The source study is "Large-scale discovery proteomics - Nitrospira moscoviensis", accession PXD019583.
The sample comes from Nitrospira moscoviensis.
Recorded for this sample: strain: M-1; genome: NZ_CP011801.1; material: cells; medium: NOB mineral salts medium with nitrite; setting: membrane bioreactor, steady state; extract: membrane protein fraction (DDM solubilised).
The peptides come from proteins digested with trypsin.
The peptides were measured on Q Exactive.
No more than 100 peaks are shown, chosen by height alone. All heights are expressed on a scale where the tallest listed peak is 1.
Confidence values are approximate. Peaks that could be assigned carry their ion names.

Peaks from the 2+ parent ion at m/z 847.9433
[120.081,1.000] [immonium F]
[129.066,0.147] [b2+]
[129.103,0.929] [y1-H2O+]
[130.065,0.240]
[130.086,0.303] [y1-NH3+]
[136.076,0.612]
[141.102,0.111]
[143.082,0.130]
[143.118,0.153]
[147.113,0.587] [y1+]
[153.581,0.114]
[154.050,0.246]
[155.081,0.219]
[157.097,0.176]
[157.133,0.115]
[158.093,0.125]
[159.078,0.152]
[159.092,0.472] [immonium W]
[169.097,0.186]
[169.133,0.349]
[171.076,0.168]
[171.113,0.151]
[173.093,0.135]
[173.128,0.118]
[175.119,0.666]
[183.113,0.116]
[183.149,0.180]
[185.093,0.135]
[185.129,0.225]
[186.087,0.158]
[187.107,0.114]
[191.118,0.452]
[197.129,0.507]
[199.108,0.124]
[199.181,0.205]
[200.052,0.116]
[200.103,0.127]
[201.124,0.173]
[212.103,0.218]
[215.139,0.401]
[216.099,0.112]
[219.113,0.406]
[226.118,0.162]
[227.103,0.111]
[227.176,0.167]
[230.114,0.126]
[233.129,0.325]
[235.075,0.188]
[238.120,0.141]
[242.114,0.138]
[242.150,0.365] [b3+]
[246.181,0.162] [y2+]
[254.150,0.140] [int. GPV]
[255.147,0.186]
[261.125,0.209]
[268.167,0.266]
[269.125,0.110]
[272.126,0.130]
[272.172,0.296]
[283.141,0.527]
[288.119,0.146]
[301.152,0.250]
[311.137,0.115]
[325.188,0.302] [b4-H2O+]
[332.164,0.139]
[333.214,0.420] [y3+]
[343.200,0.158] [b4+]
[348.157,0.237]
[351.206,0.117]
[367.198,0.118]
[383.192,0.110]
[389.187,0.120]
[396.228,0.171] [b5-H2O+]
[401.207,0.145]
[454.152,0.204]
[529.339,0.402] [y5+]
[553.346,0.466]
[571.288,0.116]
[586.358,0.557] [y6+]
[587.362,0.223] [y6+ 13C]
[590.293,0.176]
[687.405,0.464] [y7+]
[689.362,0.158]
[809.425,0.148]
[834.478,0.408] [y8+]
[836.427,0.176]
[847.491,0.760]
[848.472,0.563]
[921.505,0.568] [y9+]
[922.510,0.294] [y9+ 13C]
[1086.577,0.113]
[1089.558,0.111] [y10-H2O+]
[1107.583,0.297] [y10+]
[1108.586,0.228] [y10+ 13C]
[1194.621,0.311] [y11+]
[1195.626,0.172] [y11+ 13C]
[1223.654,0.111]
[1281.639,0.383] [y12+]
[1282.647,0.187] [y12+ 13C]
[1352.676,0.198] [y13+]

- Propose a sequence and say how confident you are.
  GALTASSWSFTGPVSVK
Confidence: 99%

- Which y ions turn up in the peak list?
  y1, y2, y3, y5, y6, y7, y8, y9, y10, y11, y12 and y13.

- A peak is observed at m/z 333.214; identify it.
  The ion y3+ accounts for m/z 333.214: the last 3 residues (SVK), charge 1+.

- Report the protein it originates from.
  Type II secretion system protein GspN (NITMOv2_2112, A0A0K2GCE7), residues 121 to 137.